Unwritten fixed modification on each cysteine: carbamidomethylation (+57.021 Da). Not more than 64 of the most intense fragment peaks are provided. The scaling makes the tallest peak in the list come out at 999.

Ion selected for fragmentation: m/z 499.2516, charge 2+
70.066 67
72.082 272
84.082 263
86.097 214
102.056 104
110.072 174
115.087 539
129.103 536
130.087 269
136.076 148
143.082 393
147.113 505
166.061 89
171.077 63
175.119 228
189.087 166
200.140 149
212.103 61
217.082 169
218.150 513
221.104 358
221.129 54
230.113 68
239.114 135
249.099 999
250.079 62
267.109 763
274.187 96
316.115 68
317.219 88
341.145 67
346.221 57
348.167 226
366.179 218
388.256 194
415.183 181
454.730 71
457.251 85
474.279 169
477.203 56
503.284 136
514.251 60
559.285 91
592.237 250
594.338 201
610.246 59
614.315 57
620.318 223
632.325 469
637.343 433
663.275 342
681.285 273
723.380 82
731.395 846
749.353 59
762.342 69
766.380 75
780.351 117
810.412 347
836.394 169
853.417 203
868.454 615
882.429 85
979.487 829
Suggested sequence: EHVEDAVAK
Estimated confidence: very high
Other possibilities: none
PTMs: none | Chemical formula: C42H68N12O16 | Calculated monoisotopic mass: 996.4876 Da | Error: +1.0 ppm | Backbone bonds with an ion: 8 of 8 | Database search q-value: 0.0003 | Neutral mass: 996.489 Da | Residues whose order the peaks leave open: none
Fragment ions: [(72.082, "immonium V"), (84.082, "immonium K-NH3"), (102.056, "a1"), (110.072, "immonium H"), (129.103, "y1-H2O"), (130.087, "y1-NH3"), (147.113, "y1"), (200.140, "y2-H2O"), (218.150, "y2"), (239.114, "a2"), (249.099, "b2-H2O"), (267.109, "b2"), (316.115, "internal EDA"), (317.219, "y3"), (341.145, "b6 2+"), (348.167, "b3-H2O"), (366.179, "b3"), (388.256, "y4"), (415.183, "internal VEDA"), (503.284, "y5"), (592.237, "b5-H2O"), (610.246, "b5"), (614.315, "y6-H2O"), (632.325, "y6"), (663.275, "b6-H2O"), (681.285, "b6"), (731.395, "y7"), (762.342, "b7-H2O"), (780.351, "b7"), (868.454, "y8")]

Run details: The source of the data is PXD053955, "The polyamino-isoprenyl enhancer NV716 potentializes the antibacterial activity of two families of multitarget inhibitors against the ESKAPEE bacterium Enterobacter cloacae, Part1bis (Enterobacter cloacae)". Source species: Enterobacter cloacae. Proteolysis: trypsin. MS used: Q Exactive Plus. Fragment m/z values are singly charged equivalents where a charge could be assigned, and as recorded otherwise.